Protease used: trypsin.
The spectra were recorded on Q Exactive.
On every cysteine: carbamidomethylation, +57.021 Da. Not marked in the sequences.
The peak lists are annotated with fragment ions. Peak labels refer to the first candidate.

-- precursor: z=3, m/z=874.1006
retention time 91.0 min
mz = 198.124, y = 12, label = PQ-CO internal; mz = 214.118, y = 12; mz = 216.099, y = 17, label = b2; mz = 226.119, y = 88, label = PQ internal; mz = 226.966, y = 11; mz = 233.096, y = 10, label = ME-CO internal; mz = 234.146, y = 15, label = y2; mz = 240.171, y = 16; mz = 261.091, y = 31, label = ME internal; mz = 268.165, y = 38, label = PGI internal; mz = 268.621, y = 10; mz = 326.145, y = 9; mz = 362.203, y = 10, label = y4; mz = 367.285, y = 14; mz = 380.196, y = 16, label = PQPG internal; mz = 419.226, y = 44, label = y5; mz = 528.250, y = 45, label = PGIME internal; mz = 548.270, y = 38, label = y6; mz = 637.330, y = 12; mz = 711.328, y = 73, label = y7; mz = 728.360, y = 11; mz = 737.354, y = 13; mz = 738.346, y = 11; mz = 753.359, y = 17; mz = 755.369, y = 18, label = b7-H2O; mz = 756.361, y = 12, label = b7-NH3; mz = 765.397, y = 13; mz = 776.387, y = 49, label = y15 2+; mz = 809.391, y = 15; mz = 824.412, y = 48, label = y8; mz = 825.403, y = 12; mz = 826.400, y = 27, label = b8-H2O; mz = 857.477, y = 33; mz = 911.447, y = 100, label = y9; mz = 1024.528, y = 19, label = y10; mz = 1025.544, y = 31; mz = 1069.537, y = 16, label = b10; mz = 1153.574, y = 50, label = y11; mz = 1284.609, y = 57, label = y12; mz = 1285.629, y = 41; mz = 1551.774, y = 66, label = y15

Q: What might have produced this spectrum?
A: SQNQTTIAPQPGIMEISLYEGGASK
Estimated confidence: firm
Other candidates: none

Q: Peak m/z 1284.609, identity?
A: The peak at m/z 1284.609 belongs to y12, i.e. the last 12 residues (MEISLYEGGASK), charge 1+.

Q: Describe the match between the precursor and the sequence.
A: Against the calculated m/z of 874.1023, the error is -1.9 ppm.